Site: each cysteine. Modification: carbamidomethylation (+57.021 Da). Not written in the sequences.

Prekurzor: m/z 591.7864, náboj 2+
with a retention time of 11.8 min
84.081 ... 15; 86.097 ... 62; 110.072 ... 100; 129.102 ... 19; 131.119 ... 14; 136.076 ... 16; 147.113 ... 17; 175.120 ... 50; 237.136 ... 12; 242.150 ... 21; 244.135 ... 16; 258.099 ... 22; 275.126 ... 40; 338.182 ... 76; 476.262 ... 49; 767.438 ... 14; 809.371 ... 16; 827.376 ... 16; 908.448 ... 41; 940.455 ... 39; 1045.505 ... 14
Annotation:
175.120,y(1)+ +R
338.182,y(2)+ +Y
809.371,y(6)+
908.448,y(7)+ +V
1045.505,y(8)+ +H
275.126,b(2)+ +HH
827.376,b(7)-H2O+
237.136,int(HV)
242.150,int(LQ)
86.097,imm(L/I)
110.072,imm(H)
136.076,imm(Y)
Proposed peptides: {"HHVDLQDYR": 0.99}
Chemical formula: C51H75N17O16
Calculated mass: 1181.5578 Da
Explained intensity: 69%
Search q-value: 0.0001
Protein's organism: Homo sapiens
Neutral mass: 1181.558 Da
Residues the ladder does not order: D4-D7

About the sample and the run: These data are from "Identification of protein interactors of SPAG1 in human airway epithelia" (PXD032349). Organism: Homo sapiens. Digestion: trypsin. Which instrument and fragmentation? Q Exactive HF and HCD.